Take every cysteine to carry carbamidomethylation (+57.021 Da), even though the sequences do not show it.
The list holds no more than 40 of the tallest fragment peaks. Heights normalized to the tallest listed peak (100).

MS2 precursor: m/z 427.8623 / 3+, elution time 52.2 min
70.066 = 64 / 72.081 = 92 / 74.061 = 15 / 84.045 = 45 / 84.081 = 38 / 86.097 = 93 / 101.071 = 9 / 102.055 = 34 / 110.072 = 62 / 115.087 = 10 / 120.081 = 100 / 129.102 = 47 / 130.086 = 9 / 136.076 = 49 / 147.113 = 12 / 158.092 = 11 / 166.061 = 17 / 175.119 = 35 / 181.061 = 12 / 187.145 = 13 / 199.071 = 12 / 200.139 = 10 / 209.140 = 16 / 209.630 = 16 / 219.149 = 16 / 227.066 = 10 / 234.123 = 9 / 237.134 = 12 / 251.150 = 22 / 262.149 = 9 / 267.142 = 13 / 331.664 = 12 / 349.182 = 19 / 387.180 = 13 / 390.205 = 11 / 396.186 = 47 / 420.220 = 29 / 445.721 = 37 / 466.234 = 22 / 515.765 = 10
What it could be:
1. EDFVEEDRSR - almost certain
Modified residues: none
Molecular formula: C52H80N16O22
Calculated mass: 1280.5633 Da
Precursor mass error: +1.4 ppm
Bond coverage: 7 of 9
Precursor neutral mass: 1280.565 Da
Annotated peaks:
V immonium 72.08
E-18 immonium 84.05
a1 102.06
F immonium 120.08
y1-17 158.09
y1 175.12
y3(2+) 209.63
b2-18 227.07
y2 262.15
y4(2+) 267.14
y5(2+) 331.66
y6-18(2+) 387.18
y6(2+) 396.19
y7(2+) 445.72

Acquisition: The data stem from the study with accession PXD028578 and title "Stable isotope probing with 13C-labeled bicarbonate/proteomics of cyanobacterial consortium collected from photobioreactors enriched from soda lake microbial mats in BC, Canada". Sample details: organism: cyanobacterial consortium (Candidatus Phormidium alkaliphilum with heterotrophic bacteria); material: cell pellet; treatment: 13C-bicarbonate (2% 13C); setting: stirred photobioreactor, 16:8 h light:dark. Digestion protease: trypsin. Peptides were fragmented with HCD and the spectra were recorded on Q Exactive.